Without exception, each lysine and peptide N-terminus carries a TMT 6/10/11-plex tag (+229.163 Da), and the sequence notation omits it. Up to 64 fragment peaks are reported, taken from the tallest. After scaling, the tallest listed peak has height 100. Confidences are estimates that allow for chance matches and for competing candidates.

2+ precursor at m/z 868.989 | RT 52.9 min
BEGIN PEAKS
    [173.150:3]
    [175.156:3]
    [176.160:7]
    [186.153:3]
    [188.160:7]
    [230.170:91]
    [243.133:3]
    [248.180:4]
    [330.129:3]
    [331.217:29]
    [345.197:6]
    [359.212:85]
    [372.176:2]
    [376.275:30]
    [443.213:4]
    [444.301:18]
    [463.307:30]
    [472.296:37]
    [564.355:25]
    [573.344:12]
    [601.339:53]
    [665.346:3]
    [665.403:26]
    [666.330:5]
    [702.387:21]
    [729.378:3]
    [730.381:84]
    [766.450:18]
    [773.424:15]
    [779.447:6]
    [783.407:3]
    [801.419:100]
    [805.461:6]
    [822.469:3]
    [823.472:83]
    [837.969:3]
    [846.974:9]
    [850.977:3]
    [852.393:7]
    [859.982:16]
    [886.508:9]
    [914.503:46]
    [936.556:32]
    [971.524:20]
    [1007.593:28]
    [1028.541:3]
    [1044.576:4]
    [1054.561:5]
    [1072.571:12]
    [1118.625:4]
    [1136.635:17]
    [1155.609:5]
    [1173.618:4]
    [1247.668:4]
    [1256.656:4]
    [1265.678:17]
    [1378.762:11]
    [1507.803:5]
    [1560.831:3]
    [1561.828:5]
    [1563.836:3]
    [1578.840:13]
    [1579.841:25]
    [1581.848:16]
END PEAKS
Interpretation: EIEEAIGTTTSK
P(correct): 0.99
Calculated monoisotopic mass: 1735.9609 Da | Intensity explained: 87% | Measured neutral mass: 1735.963 Da | Stretches of unproven order: none
Peak identities:
  376.275 y(1)
  463.307 y(2)
  564.355 y(3)
  665.403 y(4)
  766.450 y(5)
  823.472 y(6)
  936.556 y(7)
  1007.593 y(8)
  1136.635 y(9)
  1265.678 y(10)
  1378.762 y(11)
  359.212 b(1)
  472.296 b(2)
  601.339 b(3)
  730.381 b(4)
  801.419 b(5)
  914.503 b(6)
  971.524 b(7)
  1072.571 b(8)
  1173.618 b(9)
  805.461 y(6)-H2O
  1118.625 y(9)-H2O
  1247.668 y(10)-H2O
  783.407 b(5)-H2O
  1054.561 b(8)-H2O
  1155.609 b(9)-H2O
  1256.656 b(10)-H2O
  331.217 a(1)
  444.301 a(2)
  573.344 a(3)
  702.387 a(4)
  773.424 a(5)
  886.508 a(6)
  1044.576 a(8)
  859.982 prec-H2O++
  243.133 int IE
  330.129 int EEA
  372.176 int IEE
  443.213 int IEEA
  230.170 intact tag

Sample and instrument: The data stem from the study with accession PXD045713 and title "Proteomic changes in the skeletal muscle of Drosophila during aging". Derived from Drosophila melanogaster. Thoraces (50 per sample) homogenised in 8 M urea, LysC/trypsin digestion, TMT 10-plex labelling, pooled, basic pH reverse-phase fractionation, acidic pH C18 nanoLC-MS/MS on Orbitrap Fusion, data-dependent HCD. Conditions of this sample: run type: fraction series; strain: w1118; material: thorax (skeletal muscle), male; mixed conditions: age 1 week and 8 weeks; fraction: 6. Peptides were produced with trypsin as the protease. Instrument = Orbitrap Fusion; fragmentation = HCD.